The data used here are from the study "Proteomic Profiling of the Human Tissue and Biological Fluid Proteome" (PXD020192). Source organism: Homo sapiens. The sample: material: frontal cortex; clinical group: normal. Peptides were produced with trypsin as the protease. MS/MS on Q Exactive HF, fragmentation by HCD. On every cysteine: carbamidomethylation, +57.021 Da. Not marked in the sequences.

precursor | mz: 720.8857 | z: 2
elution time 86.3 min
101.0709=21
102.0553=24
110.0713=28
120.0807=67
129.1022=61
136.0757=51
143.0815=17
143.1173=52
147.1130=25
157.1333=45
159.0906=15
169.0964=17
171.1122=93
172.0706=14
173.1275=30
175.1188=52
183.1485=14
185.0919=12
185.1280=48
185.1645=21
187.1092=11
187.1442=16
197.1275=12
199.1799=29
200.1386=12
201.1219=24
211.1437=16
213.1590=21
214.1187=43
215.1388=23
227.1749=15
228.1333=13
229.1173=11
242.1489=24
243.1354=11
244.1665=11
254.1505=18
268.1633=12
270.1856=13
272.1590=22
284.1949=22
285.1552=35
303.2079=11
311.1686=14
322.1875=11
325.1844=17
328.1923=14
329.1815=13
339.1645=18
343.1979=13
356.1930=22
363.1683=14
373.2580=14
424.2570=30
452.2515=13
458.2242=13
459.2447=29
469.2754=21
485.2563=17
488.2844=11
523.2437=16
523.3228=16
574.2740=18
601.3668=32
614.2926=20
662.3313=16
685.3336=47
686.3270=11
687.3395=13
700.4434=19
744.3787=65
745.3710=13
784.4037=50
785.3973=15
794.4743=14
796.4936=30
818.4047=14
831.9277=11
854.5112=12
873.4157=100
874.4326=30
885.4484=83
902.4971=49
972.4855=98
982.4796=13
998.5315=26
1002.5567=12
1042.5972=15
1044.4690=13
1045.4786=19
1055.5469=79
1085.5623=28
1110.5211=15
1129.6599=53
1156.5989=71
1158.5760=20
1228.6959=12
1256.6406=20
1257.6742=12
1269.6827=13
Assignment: ALGNLVEGLDFHR - secure, 99%
Mods: none
Elemental formula: C64H101N19O19
Error: +3.3 ppm
Explained intensity: 29%
Bond coverage: 9 of 12
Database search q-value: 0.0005
Source protein: Calcium/calmodulin-dependent protein kinase type II subunit alpha (CAMK2A, Q9UQM7)
Species: Homo sapiens
Precursor neutral mass: 1439.757 Da
Termini: one end was not made by the enzyme
Residues whose order the peaks leave open: A1-L2, G8-L9, F11-H12
Peaks accounted for:
y1 175.1188
y3 459.2447
y4 574.2740
y6 744.3787
y7 873.4157
y8 972.4855
y9 1085.5623
y11 1256.6406
b2 185.1280
b3 242.1489
b4 356.1930
b5 469.2754
b4-17 339.1645
b5-17 452.2515
a2 157.1333
int(LGN) 285.1552
immonium E 102.0553
immonium H 110.0713
immonium F 120.0807